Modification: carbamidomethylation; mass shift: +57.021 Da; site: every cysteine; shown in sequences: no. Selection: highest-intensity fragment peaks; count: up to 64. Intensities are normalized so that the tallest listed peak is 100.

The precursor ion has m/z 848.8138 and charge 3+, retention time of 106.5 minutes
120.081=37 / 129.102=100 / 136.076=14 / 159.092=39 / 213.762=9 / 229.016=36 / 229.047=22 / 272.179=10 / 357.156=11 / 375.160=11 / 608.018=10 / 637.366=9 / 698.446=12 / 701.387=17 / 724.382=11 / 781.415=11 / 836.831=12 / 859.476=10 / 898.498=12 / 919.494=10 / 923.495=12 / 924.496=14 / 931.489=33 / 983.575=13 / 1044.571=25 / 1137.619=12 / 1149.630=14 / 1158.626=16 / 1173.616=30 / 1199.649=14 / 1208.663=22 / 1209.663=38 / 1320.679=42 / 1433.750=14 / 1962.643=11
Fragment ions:
ion	m/z
imm. F	120.081
b6	698.446
y6	701.387
y8	931.489
b9	983.575
y9	1044.571
y20-NH3^2+	1149.630
y10	1173.616
y21-H2O^2+	1199.649
y21^2+	1208.663
y11	1320.679
y12	1433.750
Call: KTLLEILDGKIFELTELRDNLA
Reliability: 0.90
Close rivals: none close
Modified residues: none
Calculated monoisotopic mass: 2543.4211 Da
Error: -0.6 ppm
Bond coverage: 9 of 21
Taxon: Homo sapiens
Observed mass: 2543.420 Da
Residues the ladder does not order: T2-I6, L7-G9, T15-E16, L17-A22

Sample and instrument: Sample origin: Homo sapiens. Experimental condition: material: frontal cortex; clinical group: Alzheimer's disease. The digesting enzyme was Lys-N. The instrument was Orbitrap Eclipse, and the fragmentation method was HCD.